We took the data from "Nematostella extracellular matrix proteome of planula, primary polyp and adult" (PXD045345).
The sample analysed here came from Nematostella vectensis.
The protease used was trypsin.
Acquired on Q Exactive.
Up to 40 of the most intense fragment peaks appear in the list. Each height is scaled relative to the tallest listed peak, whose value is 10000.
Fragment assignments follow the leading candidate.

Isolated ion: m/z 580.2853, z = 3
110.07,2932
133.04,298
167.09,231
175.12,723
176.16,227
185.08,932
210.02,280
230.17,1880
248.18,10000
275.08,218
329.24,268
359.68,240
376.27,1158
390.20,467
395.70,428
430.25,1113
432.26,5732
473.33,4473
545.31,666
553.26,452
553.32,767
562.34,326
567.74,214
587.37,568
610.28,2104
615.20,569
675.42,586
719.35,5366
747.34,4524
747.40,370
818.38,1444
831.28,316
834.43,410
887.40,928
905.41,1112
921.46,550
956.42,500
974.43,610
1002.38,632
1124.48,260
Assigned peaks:
* 719.35 = a4
* 747.34 = b4
* 473.33 = y2
* 110.07 = imm. H
* 610.28 = b3
* 230.17 = cleaved tag
* 818.38 = b5
* 376.27 = y1
* 905.41 = b6
* 887.40 = b6-H2O
* 974.43 = b7-H2O
* 587.37 = y3
* 921.46 = y6
* 390.20 = b1
* 553.26 = b2
* 834.43 = y5
* 747.40 = y4
* 133.04 = imm. C(cam)
* 275.08 = int C[Carbamidomethyl]N
* 567.74 = b8-H2O 2+
Interpretation: [TMT6plex]-C[Carbamidomethyl]YGHASSC[Carbamidomethyl]NPK[TMT6plex], very high
Mods: a TMT 6/10/11-plex tag on the N-terminus, carbamidomethylation on C1, carbamidomethylation on C8 and a TMT 6/10/11-plex tag on K11
Monoisotopic mass: 1737.8333 Da
Precursor mass error: +0.5 ppm
Bond coverage: 10 of 10
Species: Nematostella vectensis
Neutral mass: 1737.834 Da
Order taken from the database: none